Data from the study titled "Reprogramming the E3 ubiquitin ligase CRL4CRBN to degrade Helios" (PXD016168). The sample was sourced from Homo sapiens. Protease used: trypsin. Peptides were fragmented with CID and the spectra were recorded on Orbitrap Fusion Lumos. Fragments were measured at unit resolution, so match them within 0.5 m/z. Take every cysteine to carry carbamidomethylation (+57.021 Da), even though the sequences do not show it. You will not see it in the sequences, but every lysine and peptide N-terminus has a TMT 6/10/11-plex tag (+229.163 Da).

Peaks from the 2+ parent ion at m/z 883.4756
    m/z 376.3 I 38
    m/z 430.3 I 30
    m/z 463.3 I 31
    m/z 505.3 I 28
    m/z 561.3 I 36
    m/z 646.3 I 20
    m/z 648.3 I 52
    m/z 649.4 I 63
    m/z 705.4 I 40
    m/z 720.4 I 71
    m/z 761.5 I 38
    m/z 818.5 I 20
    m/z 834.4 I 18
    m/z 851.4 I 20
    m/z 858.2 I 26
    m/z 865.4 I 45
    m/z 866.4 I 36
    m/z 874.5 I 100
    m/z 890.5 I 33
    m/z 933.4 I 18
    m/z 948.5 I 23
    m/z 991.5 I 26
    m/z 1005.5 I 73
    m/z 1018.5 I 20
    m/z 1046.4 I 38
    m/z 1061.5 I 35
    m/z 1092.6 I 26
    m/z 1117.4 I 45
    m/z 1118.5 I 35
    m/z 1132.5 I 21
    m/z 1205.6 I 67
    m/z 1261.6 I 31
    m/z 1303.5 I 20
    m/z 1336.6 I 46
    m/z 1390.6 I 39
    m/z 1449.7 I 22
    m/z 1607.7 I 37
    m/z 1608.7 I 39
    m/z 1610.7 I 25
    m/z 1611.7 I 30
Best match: SLMSLGNEAEEK
Confidence: very strong, 99%
Mods: only the fixed ones; Chemical formula: C69[13C]8H130N16[15N]2O26S; Calculated monoisotopic mass: 1764.9333 Da; Mass error: +1.9 ppm; Protein: Zinc finger ZZ-type and EF-hand domain-containing protein 1 (ZZEF1, O43149); Residues: 1392-1403; Precursor neutral mass: 1764.937 Da
Fragment annotation:
y(1)+	376.3
b(2)+	430.3
y(2)+	505.3
b(3)+	561.3
b(4)+	648.3
y(4)+	705.4
b(5)+	761.5
b(6)+	818.5
y(5)+	834.4
precursor-H2O++	874.5
y(6)+	948.5
y(7)+	1005.5
b(8)+	1061.5
y(8)+	1118.5
b(9)+	1132.5
y(9)+	1205.6
b(10)+	1261.6
y(10)+	1336.6
b(11)+	1390.6
y(11)+	1449.7